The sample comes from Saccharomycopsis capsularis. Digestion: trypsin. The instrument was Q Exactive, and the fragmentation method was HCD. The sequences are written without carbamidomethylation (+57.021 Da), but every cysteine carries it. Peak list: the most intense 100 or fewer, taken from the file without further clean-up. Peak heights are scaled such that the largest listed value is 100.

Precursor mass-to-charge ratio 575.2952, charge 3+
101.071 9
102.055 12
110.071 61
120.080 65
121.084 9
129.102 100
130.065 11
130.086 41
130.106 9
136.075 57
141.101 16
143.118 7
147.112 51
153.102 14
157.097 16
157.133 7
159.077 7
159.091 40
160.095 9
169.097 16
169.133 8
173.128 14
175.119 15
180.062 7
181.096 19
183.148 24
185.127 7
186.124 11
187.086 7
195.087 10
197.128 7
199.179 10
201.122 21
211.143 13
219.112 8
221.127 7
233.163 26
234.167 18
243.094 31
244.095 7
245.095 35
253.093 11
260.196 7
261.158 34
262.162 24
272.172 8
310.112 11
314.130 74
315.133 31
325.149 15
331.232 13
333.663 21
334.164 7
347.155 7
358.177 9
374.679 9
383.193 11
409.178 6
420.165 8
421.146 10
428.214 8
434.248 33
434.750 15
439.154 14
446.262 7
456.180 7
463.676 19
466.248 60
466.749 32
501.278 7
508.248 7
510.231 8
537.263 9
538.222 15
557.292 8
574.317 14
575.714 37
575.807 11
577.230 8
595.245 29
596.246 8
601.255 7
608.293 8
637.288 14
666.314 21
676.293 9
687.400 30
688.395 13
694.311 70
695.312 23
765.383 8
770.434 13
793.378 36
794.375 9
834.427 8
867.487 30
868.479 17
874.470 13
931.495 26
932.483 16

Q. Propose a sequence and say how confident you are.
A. GVEGHDVVPM[Oxidation]LQKALD
Estimated confidence: high, 99%

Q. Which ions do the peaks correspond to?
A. 101.071 Q immonium, 102.055 E immonium, 110.071 H immonium, 129.102 a2, 130.106 a2 isotope, 157.097 b2, 310.112 int GHD, 325.149 b4-18, 358.177 int PM[Oxidation]L, 409.178 int GHDV, 434.248 y8-64^2, 434.750 y8-64^2 isotope, 439.154 int EGHD, 446.262 y4, 466.248 y8^2, 466.749 y8^2 isotope, 510.231 b10-18^2, 557.292 y5-17, 577.230 b6-18, 595.245 b6, 596.246 b6 isotope, 666.314 a7, 676.293 b7-18, 687.400 y6, 694.311 b7, 695.312 b7 isotope, 765.383 a8, 770.434 y7-64, 793.378 b8, 794.375 b8 isotope, 834.427 y7, 867.487 y8-64, 931.495 y8

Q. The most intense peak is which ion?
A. The identity of the m/z 129.102 peak is a2: the first 2 residues (GV), charge 1+, minus CO.

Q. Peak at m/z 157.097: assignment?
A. m/z 157.097 is b2: the first 2 residues (GV), charge 1+.

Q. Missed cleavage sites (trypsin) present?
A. 1 (after K13).

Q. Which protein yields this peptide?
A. Phosphotransferase (DASC09_051840, A0AAV5QTM5, Saccharomycopsis crataegensis), residues 181 to 196.